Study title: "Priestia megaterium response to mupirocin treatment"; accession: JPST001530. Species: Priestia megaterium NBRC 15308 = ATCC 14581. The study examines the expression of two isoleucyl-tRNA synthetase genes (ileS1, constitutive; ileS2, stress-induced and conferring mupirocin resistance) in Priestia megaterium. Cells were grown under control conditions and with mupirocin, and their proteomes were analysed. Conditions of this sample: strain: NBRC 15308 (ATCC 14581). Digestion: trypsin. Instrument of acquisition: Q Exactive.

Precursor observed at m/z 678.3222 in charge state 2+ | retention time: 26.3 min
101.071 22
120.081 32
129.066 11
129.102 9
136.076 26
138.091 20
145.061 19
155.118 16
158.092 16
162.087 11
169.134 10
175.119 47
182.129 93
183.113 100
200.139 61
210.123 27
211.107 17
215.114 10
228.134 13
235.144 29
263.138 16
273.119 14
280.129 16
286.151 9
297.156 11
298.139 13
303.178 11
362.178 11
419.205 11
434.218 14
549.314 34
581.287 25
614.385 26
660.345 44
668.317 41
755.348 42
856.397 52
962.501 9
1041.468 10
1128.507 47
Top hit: QVSGQTSSFMQR
Confidence in the match: near certain
PTMs: none
Theoretical neutral mass: 1354.6299 Da
Share of listed intensity explained: 52%
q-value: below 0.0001
Source protein: Stage 0 sporulation protein A (spo0A, P52932)
Residues: 121-132
Neutral mass: 1354.630 Da
Stretches of unproven order: Q1-V2, G4-Q5
Marked peaks: 200.139 (a(2)); 856.397 (y(7)); 1128.507 (y(10)); 175.119 (y(1)); 755.348 (y(6)); 668.317 (y(5)); 120.081 (Imm-F); 210.123 (b(2)-H2O); 581.287 (y(4)); 101.071 (a(1)); 145.061 (internal SG); 211.107 (b(2)-NH3); 158.092 (y(1)-NH3); 434.218 (y(3)); 273.119 (internal SGQ); 298.139 (b(3)-NH3); 228.134 (b(2)); 297.156 (b(3)-H2O); 303.178 (y(2)); 1041.468 (y(9)); 286.151 (y(2)-NH3)